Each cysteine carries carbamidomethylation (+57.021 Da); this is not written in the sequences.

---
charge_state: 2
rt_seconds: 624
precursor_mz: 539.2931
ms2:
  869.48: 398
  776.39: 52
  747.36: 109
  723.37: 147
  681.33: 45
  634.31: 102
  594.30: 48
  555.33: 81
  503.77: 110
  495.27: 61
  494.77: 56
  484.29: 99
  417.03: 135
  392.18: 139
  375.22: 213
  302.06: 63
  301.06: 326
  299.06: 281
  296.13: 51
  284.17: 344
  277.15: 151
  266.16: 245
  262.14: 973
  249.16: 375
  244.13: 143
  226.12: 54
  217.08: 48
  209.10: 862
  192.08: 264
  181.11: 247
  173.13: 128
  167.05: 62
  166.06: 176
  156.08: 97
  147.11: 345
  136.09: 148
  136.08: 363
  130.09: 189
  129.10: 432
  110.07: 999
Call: AHSNLASIHK (near certain, 99%)
Mods: none
Matched intensity: 62%
Backbone bonds with an ion: 8 of 9
Neutral mass: 1076.572 Da
Cleavage: one end was not made by the enzyme
Assignments:
147.11: y_1
284.17: y_2
484.29: y_4
555.33: y_5
869.48: y_8
503.77: y_9²⁺
209.10: b_2
296.13: b_3
262.14: b_5²⁺
594.30: b_6
681.33: b_7
129.10: y_1-H2O
130.09: y_1-NH3
266.16: y_2-H2O
494.77: y_9-H2O²⁺
495.27: y_9-NH3²⁺
776.39: b_8-H2O
181.11: a_2
110.07: imm(H)

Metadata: Proteins were proteolysed with trypsin. Source instrument: Q Exactive.